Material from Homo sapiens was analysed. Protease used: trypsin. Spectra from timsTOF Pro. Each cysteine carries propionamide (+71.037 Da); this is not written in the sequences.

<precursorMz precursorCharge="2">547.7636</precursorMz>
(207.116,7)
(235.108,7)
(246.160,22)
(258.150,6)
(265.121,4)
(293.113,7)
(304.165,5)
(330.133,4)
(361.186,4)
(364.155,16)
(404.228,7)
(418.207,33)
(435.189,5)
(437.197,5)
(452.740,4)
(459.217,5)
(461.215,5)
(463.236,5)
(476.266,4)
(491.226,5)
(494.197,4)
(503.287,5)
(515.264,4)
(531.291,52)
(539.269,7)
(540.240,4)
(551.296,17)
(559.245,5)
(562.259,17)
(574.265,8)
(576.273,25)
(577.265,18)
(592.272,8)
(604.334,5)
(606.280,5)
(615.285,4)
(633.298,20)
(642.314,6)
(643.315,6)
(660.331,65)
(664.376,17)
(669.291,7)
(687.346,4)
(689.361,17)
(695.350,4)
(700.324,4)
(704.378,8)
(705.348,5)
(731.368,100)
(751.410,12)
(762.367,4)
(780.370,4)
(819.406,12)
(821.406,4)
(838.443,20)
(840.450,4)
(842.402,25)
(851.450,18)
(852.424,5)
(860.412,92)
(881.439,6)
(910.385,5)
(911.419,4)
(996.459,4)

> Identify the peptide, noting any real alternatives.
- AYEAELGDAR (confidence 99%)

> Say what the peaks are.
207.116 -> a2; 235.108 -> b2; 246.160 -> y2; 265.121 -> internal-YE-CO; 293.113 -> internal-YE; 330.133 -> internal-EAE; 361.186 -> y3; 364.155 -> b3; 418.207 -> y4; 435.189 -> b4; 531.291 -> y5; 642.314 -> y6-H2O; 643.315 -> y6-NH3; 660.331 -> y6; 731.368 -> y7; 842.402 -> y8-H2O; 860.412 -> y8

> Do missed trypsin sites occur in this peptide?
It has none.

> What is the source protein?
Prelamin-A/C (LMNA, P02545), residues 80 to 89.

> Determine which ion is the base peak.
Peak m/z 731.368 -> y7: the last 7 residues (AELGDAR), charge 1+.